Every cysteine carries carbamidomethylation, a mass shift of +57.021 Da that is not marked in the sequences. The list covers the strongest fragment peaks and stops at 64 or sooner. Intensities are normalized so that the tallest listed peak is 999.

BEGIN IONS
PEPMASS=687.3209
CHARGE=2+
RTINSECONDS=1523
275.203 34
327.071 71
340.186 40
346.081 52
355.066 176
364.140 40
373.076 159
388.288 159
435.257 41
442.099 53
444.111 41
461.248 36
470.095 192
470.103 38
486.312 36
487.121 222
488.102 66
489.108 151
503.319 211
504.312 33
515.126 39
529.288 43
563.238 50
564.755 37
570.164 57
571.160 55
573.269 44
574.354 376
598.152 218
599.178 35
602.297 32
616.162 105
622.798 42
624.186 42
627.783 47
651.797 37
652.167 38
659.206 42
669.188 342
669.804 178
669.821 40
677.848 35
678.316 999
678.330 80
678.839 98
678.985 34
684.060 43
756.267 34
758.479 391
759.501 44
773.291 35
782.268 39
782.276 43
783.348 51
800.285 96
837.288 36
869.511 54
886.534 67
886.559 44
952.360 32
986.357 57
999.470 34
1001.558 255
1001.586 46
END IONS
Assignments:
  275.20 y2
  388.29 y3
  503.32 y4
  574.35 y5
  758.48 y7
  886.53 y8
  1001.56 y9
  622.80 y10++
  373.08 b2
  488.10 b3
  616.16 b4
  800.29 b6
  986.36 b8
  869.51 y8-NH3
  435.26 y8-NH3++
  355.07 b2-H2O
  470.10 b3-H2O
  598.15 b4-H2O
  669.19 b5-H2O
  782.28 b6-H2O
  678.32 parent-H2O++
  487.12 internal Y[+79.9663]DQ
Best match: EY[+79.9663]DQALADLKK
Estimated probability: 0.99
Molecular formula: C57H93N14O23P
Theoretical neutral mass: 1372.6276 Da
Mass error: -0.2 ppm
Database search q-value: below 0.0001
Source protein: Peptidyl-prolyl cis-trans isomerase D (PPID, Q08752)
Stretches of unproven order: A5-L6

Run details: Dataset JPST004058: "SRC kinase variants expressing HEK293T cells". The analysed material came from Homo sapiens. Recorded for this sample: strain: HEK293T; material: cell lysate; extract: TiO2 phosphopeptide enrichment. Proteolysis was carried out with trypsin.